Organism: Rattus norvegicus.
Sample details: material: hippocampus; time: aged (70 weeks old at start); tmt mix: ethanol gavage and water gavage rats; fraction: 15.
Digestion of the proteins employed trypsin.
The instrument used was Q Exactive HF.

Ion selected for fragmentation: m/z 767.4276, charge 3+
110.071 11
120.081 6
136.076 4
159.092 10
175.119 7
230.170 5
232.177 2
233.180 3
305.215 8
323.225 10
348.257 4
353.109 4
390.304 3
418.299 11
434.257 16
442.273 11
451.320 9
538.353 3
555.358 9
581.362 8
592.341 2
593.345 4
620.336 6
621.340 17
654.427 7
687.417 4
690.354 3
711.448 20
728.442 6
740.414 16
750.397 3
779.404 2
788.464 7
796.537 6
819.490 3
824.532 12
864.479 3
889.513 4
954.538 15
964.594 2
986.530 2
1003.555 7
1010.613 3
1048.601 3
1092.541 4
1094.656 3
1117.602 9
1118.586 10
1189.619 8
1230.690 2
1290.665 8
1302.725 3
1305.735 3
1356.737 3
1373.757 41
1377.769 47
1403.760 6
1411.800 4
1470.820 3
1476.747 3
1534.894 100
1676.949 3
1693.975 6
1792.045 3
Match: [TMTpro]-HLVGLWTADNTTATNLLR
Match confidence: near certain, 99%
Modified residues: a TMTpro tag on the N-terminus
Molecular formula: C96[13C]7H167N27[15N]2O30
Calculated mass: 2299.2609 Da
Bond coverage: 13 of 17
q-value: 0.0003
Protein match: DnaJ heat shock protein family (Hsp40) member C13 (Dnajc13, A0A8I6AFJ7)
Protein positions: 636-653
Measured neutral mass: 2299.261 Da
Order not shown by the fragments: A13-L17
Ion assignments: {"immonium H": 110.071, "immonium W": 159.092, "y1+": 175.119, "whole tag": 305.215, "b1+": 442.273, "b2+": 555.358, "y17+++": 620.336, "b3+": 654.427, "y6+": 687.417, "b4+": 711.448, "y7+": 788.464, "a5+": 796.537, "b5+": 824.532, "y8+": 889.513, "y9-NH3+": 986.530, "y9+": 1003.555, "b6+": 1010.613, "y10+": 1118.586, "y11+": 1189.619, "y12+": 1290.665, "y13+": 1476.747}